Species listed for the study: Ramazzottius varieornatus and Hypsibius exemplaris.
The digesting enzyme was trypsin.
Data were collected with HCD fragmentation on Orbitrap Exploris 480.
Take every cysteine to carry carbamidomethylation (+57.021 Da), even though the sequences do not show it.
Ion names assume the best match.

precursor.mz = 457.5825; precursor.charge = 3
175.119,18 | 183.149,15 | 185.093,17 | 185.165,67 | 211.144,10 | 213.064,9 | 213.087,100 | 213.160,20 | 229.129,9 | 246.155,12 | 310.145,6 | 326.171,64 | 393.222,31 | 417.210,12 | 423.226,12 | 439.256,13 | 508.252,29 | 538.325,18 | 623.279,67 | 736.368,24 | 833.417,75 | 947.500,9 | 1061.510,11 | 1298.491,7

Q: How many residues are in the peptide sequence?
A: Length: 12 residues.

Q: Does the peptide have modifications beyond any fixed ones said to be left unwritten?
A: No, there is none to report.

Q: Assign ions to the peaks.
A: 175.119 -> y1; 183.149 -> int LP-CO; 185.093 -> int PD-CO; 185.165 -> a2; 211.144 -> int LP; 213.087 -> int PD; 213.160 -> b2; 229.129 -> y2-NH3; 246.155 -> y2; 326.171 -> int PDL; 393.222 -> y3; 417.210 -> y7++; 423.226 -> int PDLP; 439.256 -> int DLPI; 508.252 -> y4; 538.325 -> b5; 623.279 -> y5; 736.368 -> y6; 833.417 -> y7

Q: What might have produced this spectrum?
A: IVPDLPIDDFAR, firm, 99%